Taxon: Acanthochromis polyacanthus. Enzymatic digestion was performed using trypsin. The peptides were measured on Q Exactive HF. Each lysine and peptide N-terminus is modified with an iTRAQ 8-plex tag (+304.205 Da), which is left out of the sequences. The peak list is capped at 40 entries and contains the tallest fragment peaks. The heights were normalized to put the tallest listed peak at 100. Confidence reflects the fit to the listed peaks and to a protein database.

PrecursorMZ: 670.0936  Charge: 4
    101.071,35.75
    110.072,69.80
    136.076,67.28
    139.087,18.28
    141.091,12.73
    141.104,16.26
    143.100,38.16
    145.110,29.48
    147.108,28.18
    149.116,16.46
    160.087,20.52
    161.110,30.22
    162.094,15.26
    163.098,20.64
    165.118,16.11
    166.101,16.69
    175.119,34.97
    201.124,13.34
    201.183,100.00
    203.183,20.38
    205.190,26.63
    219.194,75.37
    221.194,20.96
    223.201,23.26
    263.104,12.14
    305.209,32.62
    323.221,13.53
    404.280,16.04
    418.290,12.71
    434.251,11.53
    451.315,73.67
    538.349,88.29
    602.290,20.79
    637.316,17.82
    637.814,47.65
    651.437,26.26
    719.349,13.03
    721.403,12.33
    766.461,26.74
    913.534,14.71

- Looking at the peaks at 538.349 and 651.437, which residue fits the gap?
  The separation is 113.088, consistent with leucine or isoleucine (L/I) at residue mass 113.084.

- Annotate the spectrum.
  101.071 Imm-Q | 110.072 Imm-H | 136.076 Imm-Y | 451.315 y1 | 538.349 y2 | 602.290 b8++ | 637.814 b9++ | 651.437 y3 | 719.349 b10++ | 721.403 b4 | 766.461 y4 | 913.534 y5

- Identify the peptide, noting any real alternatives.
  TTVDHSQ[Deamidated]EAYQQAFDISK
Conf.: high, 90%
Other contenders: none

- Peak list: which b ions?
  b4, b8, b9 and b10.

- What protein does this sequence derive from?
  Tyrosine 3-monooxygenase/tryptophan 5-monooxygenase activation protein beta (A0A3Q1EX48), residues 140 to 157.

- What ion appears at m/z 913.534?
  Ion y5 is the peak at m/z 913.534: the last 5 residues (FDISK), charge 1+.

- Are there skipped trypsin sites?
  There are none.